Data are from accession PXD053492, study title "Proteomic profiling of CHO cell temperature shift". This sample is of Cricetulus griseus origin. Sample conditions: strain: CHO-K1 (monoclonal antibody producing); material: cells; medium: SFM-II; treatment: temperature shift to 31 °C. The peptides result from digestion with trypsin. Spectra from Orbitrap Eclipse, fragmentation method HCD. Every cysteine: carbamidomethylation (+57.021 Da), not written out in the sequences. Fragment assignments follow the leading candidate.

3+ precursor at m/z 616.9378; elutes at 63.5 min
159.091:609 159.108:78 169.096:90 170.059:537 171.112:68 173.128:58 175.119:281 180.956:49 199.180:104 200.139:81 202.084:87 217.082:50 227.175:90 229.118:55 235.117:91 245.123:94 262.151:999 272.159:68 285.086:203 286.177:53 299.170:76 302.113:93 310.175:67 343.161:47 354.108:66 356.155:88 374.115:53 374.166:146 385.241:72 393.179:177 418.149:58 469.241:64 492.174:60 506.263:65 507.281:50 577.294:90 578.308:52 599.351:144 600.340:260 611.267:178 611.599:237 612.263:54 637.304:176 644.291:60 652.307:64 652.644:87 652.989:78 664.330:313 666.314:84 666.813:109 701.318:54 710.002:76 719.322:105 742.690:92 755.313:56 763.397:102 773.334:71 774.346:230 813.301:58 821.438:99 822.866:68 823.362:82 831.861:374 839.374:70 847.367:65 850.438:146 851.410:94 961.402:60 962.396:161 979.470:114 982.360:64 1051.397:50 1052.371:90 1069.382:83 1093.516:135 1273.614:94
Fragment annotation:
159.091  imm. W
245.123  y_4-NH3++
272.159  int SAL
302.113  b_2
393.179  y_3
506.263  y_4
577.294  y_5
611.267  prec-NH3+++
611.599  prec-NH3+++ isotope
664.330  y_6
666.314  y_12++
666.813  y_12++ isotope
763.397  y_7
774.346  y_14++
822.866  y_15-H2O++
823.362  y_15-H2O++ isotope
831.861  y_15++
850.438  y_8
979.470  y_9
982.360  b_8-NH3
1069.382  b_9-NH3
1093.516  y_10
Peptide call: WDSETHNESVSALMDK
Confidence: near certain, 99%
Molecular formula: C77H117N21O30S; Calculated monoisotopic mass: 1847.7996 Da; Intensity explained: 37%; Bond coverage: 11 of 15; Protein: Condensin complex subunit 2 (Ncaph, A0A9J7JTW2); Protein's organism: Cricetulus griseus; Order not fixed by the main ion series: S3-E4, T5-H6, M14-K16